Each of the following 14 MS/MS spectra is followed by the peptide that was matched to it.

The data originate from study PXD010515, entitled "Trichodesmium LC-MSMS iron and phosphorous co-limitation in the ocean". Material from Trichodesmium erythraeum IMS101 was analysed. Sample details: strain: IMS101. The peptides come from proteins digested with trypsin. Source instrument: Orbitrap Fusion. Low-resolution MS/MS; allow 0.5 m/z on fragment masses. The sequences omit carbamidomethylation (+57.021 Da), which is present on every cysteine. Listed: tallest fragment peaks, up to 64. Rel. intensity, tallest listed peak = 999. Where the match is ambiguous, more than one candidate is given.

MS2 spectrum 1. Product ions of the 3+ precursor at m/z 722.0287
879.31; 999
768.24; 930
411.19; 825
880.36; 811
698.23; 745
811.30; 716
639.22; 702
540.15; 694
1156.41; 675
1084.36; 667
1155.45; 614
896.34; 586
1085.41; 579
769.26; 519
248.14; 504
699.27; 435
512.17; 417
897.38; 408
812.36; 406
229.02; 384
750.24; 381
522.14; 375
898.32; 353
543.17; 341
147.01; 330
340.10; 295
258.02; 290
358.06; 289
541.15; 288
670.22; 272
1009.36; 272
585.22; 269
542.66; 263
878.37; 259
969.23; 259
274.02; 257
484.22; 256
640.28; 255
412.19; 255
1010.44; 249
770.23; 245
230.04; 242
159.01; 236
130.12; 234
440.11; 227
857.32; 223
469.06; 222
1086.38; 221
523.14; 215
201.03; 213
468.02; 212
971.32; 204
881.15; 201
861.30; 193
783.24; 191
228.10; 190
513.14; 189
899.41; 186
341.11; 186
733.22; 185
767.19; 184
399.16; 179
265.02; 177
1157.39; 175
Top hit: LNFHWLSADALQEVEYTK
Probability correct: 0.99
Peak annotations: 879.31 is y7-17, 768.24 is y6, 411.19 is y3, 698.23 is b5, 811.30 is b6, 639.22 is y5, 540.15 is y4, 1084.36 is b9, 1155.45 is b10, 896.34 is y7, 1085.41 is b9 isotope, 769.26 is y6 isotope, 248.14 is y2, 699.27 is b5 isotope, 512.17 is b4, 897.38 is y7 isotope, 812.36 is b6 isotope, 543.17 is b9^2, 147.01 is y1, 358.06 is b3-17, 541.15 is y4 isotope, 670.22 is a5, 1009.36 is y8 or b17^2, 878.37 is y7-18, 969.23 is y16^2 or b8, 640.28 is y5 isotope, 412.19 is y3 isotope, 159.01 is imm(W), 228.10 is b2, 513.14 is b4 isotope

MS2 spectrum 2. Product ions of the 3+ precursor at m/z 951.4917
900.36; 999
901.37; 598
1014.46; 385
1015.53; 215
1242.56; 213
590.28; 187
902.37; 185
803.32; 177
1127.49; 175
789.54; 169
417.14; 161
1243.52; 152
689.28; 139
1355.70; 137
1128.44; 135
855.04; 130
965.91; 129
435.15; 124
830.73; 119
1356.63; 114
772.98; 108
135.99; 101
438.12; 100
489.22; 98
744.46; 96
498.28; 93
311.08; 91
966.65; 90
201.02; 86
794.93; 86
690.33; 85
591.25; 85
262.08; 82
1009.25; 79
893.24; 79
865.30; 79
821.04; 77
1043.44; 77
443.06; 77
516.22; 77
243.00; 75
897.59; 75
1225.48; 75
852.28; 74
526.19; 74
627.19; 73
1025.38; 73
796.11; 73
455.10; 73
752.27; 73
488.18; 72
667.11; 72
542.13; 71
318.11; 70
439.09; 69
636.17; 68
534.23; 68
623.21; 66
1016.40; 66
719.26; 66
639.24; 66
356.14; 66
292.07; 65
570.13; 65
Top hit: VSFTVAM(ox)YQLGGQVIDLNPNVTQVSR
Probability correct: 0.99
Peak annotations: 900.36 is y8, 901.37 is y8 isotope, 1014.46 is y9, 1015.53 is y9 isotope, 1242.56 is y11, 590.28 is y5, 803.32 is y7, 1127.49 is y10, 417.14 is b4-18, 1243.52 is y11 isotope, 689.28 is y6, 1355.70 is y12, 1128.44 is y10 isotope, 435.15 is b4, 1356.63 is y12 isotope, 135.99 is imm(Y), 489.22 is y4, 591.25 is y5 isotope, 262.08 is y2, 1043.44 is b9, 516.22 is b5-18, 1225.48 is y11-17, 752.27 is b7, 534.23 is b5

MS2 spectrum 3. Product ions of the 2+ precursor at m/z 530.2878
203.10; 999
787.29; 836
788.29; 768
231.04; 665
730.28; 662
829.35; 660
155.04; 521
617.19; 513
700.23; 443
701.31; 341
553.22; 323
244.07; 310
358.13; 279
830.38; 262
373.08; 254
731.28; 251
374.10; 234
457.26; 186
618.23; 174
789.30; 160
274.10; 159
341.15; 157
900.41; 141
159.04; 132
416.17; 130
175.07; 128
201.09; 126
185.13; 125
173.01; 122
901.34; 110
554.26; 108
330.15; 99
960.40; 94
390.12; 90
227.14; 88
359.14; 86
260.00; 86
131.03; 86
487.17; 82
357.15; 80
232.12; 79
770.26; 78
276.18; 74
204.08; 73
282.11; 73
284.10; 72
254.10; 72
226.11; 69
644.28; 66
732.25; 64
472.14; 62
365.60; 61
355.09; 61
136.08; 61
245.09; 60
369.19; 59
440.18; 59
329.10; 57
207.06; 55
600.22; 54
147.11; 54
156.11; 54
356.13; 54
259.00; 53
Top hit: VMVICVNPK
Probability correct: 0.99
Peak annotations: 203.10 is a2, 231.04 is b2, 730.28 is y6, 829.35 is y7, 617.19 is y5, 244.07 is y2, 358.13 is y3, 830.38 is y7 isotope, 731.28 is y6 isotope, 457.26 is y4, 618.23 is y5 isotope, 341.15 is y3-17, 330.15 is b3, 960.40 is y8, 227.14 is y2-17, 359.14 is y3 isotope, 226.11 is y2-18, 365.60 is y6^2, 440.18 is y4-17, 600.22 is y5-17, 147.11 is y1

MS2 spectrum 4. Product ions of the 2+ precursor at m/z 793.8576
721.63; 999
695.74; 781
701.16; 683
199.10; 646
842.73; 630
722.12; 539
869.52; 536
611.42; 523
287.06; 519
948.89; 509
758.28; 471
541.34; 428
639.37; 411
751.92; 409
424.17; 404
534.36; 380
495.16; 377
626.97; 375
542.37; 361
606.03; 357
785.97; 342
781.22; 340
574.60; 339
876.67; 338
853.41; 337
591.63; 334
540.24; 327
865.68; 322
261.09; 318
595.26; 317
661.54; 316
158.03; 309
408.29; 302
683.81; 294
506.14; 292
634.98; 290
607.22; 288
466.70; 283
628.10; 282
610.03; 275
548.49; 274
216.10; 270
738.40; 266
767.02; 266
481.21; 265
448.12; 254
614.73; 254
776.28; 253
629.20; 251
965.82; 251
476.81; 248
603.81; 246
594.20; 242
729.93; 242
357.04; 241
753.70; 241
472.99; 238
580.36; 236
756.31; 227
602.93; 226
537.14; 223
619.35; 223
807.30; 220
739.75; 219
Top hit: KDFGYAFPCDGPGR
Probability correct: 0.90
Peak annotations: 611.42 is b5, 758.28 is y7, 216.10 is a2, 448.12 is b4, 594.20 is b5-17, 729.93 is y13^2

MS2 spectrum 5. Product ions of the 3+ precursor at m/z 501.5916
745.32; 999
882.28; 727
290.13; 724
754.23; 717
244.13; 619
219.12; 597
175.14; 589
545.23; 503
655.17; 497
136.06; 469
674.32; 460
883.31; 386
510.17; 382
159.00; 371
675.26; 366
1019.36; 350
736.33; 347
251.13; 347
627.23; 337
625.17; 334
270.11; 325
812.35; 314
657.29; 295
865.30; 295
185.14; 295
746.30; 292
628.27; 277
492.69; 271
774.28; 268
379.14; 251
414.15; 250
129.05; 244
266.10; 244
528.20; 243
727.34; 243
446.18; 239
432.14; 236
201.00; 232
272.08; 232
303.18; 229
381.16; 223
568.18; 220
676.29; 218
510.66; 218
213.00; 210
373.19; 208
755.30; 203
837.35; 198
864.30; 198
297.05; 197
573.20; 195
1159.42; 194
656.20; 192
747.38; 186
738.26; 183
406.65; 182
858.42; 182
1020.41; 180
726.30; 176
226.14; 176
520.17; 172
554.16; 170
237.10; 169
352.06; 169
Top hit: TGLVLHQVSYDDR
Probability correct: 0.99
Peak annotations: 882.28 is y7, 290.13 is y2, 754.23 is y6, 244.13 is a3, 175.14 is y1, 655.17 is y5, 136.06 is imm(Y), 883.31 is y7 isotope, 510.17 is y8^2, 159.00 is b2, 1019.36 is y8, 865.30 is y7-17, 272.08 is b3, 568.18 is y4, 755.30 is y6 isotope, 864.30 is y7-18, 656.20 is y5 isotope, 1020.41 is y8 isotope

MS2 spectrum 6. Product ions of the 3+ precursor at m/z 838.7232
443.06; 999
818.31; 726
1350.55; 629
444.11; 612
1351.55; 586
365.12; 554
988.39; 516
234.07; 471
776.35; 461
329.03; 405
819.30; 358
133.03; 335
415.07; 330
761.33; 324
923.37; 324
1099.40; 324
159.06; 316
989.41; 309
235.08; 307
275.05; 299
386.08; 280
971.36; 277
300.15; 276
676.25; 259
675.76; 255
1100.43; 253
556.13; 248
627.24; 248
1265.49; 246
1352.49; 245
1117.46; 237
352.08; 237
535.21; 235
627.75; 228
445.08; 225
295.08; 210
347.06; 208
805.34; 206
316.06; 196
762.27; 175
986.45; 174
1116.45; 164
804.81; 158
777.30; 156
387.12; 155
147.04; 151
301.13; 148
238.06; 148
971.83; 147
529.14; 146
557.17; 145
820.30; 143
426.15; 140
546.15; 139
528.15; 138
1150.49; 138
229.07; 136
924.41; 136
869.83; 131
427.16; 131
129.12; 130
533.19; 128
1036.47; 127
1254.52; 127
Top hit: EGCGGLWEQFPHQGIGPEGIMSK
Probability correct: 0.99
Peak annotations: 443.06 is b5-18, 818.31 is y8, 1350.55 is y13, 1351.55 is y13 isotope, 365.12 is y3, 988.39 is y10, 234.07 is y2, 329.03 is b3-18, 819.30 is y8 isotope, 761.33 is y7, 159.06 is imm(W), 989.41 is y10 isotope, 386.08 is b4-18, 971.36 is y17^2 or y10-17, 676.25 is y13^2, 556.13 is b6-18, 627.24 is y12^2, 535.21 is y5, 347.06 is b3, 762.27 is y7 isotope, 1116.45 is y11, 147.04 is y1, 546.15 is a6, 129.12 is y1-18

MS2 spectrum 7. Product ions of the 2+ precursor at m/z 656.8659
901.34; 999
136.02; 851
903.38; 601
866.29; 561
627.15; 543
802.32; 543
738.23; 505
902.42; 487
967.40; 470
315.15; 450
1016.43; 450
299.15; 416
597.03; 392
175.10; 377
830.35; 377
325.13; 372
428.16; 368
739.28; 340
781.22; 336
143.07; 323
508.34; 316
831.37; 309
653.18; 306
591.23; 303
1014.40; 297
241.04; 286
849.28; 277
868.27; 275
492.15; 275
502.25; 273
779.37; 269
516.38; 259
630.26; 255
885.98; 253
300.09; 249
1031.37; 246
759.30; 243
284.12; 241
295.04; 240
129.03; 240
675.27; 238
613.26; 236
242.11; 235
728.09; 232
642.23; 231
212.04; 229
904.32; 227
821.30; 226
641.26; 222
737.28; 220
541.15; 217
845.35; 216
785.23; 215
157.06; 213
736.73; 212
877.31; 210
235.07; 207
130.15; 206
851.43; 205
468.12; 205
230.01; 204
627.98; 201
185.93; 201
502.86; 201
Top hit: IGQLAAENLVER
Probability correct: 0.99
Peak annotations: 901.34 is y8, 902.42 is y8 isotope, 299.15 is b3, 175.10 is y1, 830.35 is y7, 143.07 is a2, 1014.40 is y9, 779.37 is b8-18, 516.38 is y4, 630.26 is y5, 759.30 is y6, 613.26 is y5-17, 157.06 is y1-18

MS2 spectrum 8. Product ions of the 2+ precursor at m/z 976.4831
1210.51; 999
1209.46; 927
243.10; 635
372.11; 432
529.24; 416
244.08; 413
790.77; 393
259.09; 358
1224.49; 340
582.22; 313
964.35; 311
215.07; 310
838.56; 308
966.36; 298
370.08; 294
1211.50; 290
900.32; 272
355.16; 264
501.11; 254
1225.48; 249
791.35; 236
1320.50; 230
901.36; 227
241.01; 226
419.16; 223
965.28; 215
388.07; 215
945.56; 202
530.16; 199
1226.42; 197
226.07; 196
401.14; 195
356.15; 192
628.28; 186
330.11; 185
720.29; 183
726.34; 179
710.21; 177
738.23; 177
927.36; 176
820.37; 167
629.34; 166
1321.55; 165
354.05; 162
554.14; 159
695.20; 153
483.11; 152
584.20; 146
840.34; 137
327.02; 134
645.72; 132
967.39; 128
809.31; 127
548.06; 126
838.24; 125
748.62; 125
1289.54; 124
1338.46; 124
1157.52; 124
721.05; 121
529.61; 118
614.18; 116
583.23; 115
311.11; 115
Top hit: IEEELEPGTYYVGVEPK
Probability correct: 0.99
Peak annotations: 1209.46 is y11, 243.10 is b2, 372.11 is b3, 529.24 is y5, 790.77 is y14^2, 215.07 is a2, 355.16 is y3-18, 501.11 is b4, 791.35 is y7, 226.07 is y2-18, 628.28 is y6, 726.34 is y13^2, 354.05 is b3-18, 483.11 is b4-18, 840.34 is b7, 1338.46 is y12, 614.18 is b5

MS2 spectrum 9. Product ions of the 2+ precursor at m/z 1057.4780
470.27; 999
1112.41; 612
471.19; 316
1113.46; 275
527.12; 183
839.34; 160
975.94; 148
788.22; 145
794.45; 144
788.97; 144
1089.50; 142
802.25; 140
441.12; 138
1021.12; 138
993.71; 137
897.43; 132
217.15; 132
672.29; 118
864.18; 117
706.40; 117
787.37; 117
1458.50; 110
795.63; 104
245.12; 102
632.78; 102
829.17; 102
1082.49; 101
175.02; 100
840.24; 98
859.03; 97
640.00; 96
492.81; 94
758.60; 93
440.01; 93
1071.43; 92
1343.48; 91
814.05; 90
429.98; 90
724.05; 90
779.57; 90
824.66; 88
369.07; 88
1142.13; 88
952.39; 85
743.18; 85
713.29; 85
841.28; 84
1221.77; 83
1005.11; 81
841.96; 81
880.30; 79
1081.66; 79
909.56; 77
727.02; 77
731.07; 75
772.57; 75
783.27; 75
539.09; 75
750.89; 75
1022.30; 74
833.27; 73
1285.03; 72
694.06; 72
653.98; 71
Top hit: LMANNLDDDPNNDSDPVVR
Probability correct: 0.90
Peak annotations: 470.27 is y4, 1112.41 is y10, 471.19 is y4 isotope, 1113.46 is y10 isotope, 527.12 is b5-17, 217.15 is a2, 672.29 is y6, 787.37 is y7, 245.12 is b2, 1082.49 is b10-17, 175.02 is y1, 1071.43 is a10

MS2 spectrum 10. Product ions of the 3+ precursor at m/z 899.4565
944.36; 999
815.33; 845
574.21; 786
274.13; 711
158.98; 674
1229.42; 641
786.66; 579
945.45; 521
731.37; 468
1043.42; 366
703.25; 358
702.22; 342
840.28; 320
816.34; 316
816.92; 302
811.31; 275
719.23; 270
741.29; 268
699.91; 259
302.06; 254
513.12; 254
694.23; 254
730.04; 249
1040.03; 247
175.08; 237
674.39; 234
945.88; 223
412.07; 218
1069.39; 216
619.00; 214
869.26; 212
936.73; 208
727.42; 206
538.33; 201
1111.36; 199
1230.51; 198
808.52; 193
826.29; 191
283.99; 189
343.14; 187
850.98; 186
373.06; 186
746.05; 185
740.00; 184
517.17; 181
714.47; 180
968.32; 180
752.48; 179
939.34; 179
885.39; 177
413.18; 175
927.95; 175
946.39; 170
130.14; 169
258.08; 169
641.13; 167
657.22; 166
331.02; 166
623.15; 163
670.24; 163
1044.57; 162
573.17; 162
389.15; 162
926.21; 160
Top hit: LVSQDSPLVEVNGEWVELQGQDVR
Probability correct: 0.99
Peak annotations: 944.36 is y8, 815.33 is y7, 574.21 is y5, 274.13 is y2, 158.98 is imm(W), 1229.42 is y10, 945.45 is y8 isotope, 1043.42 is y9, 702.22 is y6, 840.28 is b8, 816.34 is y7 isotope, 175.08 is y1, 1230.51 is y10 isotope, 517.17 is y4, 939.34 is b9, 641.13 is b12^2, 670.24 is b13^2, 1044.57 is y9 isotope, 389.15 is y3

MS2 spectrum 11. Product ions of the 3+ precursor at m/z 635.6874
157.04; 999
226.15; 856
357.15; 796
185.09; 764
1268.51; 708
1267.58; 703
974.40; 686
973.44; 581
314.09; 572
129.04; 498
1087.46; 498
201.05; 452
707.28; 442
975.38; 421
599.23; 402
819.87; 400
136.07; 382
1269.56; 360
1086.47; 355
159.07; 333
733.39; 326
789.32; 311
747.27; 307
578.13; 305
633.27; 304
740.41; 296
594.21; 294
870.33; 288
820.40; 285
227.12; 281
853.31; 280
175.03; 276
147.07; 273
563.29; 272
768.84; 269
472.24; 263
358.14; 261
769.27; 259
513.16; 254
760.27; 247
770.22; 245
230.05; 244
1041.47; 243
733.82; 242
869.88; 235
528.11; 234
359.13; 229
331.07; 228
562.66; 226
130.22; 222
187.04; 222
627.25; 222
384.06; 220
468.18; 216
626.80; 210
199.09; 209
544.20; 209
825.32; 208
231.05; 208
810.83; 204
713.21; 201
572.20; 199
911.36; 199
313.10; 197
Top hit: IAEVPKPEWDALAQPLK
Probability correct: 0.99
Peak annotations: 157.04 is a2, 357.15 is y3, 185.09 is b2, 1267.58 is y11, 314.09 is b3, 129.04 is y1-18, 159.07 is imm(W), 747.27 is y13^2, 740.41 is y7, 147.07 is y1, 358.14 is y3 isotope, 1041.47 is y9, 468.18 is y4-17

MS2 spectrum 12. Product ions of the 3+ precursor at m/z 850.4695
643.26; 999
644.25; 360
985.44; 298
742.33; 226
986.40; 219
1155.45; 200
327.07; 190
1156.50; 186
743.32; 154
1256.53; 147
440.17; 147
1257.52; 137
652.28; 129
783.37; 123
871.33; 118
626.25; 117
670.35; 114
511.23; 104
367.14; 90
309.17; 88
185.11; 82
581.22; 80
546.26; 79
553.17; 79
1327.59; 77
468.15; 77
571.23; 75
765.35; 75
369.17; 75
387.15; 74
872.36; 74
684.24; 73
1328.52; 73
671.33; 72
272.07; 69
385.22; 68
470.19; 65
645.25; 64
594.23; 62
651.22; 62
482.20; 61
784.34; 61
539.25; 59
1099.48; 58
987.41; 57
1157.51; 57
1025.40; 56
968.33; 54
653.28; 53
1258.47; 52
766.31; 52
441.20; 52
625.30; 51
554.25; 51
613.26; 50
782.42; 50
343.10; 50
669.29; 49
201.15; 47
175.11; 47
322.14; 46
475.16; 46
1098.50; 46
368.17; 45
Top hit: LAISLDAVPTQLATGINEVPASVNR
Probability correct: 0.99
Peak annotations: 643.26 is y6, 644.25 is y6 isotope, 985.44 is y9, 742.33 is y7, 986.40 is y9 isotope, 1155.45 is y11, 1256.53 is y12, 1257.52 is y12 isotope, 783.37 is b8, 871.33 is y8, 626.25 is y6-17, 367.14 is b4-18, 185.11 is b2, 546.26 is y5, 1327.59 is y13, 765.35 is b8-18, 872.36 is y8 isotope, 684.24 is b7, 1328.52 is y13 isotope, 272.07 is y2-17, 385.22 is b4, 784.34 is b8 isotope, 625.30 is y6-18, 613.26 is b6, 175.11 is y1, 322.14 is y6^2, 475.16 is y4, 1098.50 is y10

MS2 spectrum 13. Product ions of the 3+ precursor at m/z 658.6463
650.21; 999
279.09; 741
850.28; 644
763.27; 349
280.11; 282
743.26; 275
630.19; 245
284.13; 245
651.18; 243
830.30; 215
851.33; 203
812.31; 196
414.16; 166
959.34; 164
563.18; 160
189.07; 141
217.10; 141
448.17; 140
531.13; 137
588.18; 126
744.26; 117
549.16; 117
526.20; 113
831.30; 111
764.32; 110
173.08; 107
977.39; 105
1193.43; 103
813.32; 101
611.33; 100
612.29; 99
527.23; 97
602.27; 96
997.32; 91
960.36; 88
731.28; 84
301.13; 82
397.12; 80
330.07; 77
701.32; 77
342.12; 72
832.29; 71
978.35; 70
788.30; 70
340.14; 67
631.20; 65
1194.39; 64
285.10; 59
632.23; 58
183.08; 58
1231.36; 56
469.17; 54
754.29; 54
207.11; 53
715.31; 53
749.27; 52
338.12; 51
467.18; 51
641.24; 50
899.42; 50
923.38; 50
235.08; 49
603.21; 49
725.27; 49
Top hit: SEIYHLSFFSISDRGDT
Probability correct: 0.99
Peak annotations: 650.21 is y6, 850.28 is y8, 763.27 is y7, 743.26 is b6, 630.19 is b5, 651.18 is y6 isotope, 830.30 is b7, 851.33 is y8 isotope, 812.31 is b7-18, 959.34 is b8-18, 563.18 is y5, 189.07 is a2, 217.10 is b2, 448.17 is y4, 744.26 is b6 isotope, 549.16 is y14^3, 831.30 is b7 isotope, 764.32 is y7 isotope, 977.39 is b8, 813.32 is b7-18 isotope, 997.32 is y9, 960.36 is b8-18 isotope, 330.07 is b3, 978.35 is b8 isotope, 631.20 is b5 isotope, 1231.36 is y11, 715.31 is a6, 235.08 is y2, 725.27 is b6-18

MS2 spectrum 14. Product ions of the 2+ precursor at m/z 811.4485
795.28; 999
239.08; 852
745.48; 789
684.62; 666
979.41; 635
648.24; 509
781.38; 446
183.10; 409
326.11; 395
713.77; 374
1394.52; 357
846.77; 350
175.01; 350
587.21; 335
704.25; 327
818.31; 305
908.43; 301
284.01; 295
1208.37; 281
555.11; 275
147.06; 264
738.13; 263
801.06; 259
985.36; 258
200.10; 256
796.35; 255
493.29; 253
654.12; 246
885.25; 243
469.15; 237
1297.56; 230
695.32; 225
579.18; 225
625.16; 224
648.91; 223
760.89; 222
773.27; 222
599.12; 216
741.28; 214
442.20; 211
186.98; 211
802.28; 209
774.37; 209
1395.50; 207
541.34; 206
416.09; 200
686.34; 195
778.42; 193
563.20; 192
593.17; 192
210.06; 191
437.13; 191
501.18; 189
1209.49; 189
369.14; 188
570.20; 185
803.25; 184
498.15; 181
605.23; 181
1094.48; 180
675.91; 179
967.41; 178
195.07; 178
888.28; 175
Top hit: THSPIILGVVGDSAAGK
Probability correct: 0.99
Peak annotations: 239.08 is b2, 326.11 is b3, 704.25 is y8, 147.06 is y1, 648.91 is y14^2, 760.89 is y16^2, 186.98 is y2-17, 416.09 is y5-17, 686.34 is y8-18, 605.23 is y7